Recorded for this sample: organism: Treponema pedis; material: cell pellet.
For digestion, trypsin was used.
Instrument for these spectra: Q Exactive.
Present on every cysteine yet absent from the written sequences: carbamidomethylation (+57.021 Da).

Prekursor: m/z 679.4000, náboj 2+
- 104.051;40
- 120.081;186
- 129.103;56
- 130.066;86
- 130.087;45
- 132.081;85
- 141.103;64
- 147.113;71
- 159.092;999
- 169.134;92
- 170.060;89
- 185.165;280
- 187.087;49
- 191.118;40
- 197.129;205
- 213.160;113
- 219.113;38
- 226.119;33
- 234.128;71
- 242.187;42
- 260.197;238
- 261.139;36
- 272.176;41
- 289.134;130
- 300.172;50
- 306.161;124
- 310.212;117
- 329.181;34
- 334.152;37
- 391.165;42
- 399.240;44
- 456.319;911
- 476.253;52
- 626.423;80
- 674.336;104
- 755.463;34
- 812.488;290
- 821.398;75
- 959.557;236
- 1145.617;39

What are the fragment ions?
y1 +K 147.113
y2 +L 260.197
y4 +PV 456.319
y6 +GI 626.423
y7 +E 755.463
y8 +G 812.488
y9 +F 959.557
b2 +VL 213.160
b3 +W 399.240
y1-H2O 129.103
y1-NH3 130.087
y2-H2O 242.187
a2 185.165
int(PV-CO) 169.134
int(PV) 197.129
int(LW-CO) 272.176
int(LW) 300.172
int(IPV) 310.212
Imm-F 120.081
Imm-W 159.092

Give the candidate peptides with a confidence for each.
* VLWFGEGIPVLK (prob. 99%)

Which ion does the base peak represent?
At m/z 159.092 the ion is Imm-W, which denotes the immonium ion of tryptophan.

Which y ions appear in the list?
y1, y2, y4, y6, y7, y8 and y9.

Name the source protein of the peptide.
Lipoprotein (TPE_1998, S5ZPC3, Treponema pedis), residues 131 to 142.

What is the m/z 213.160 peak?
m/z 213.160 = b2; the first 2 residues (VL), charge 1+.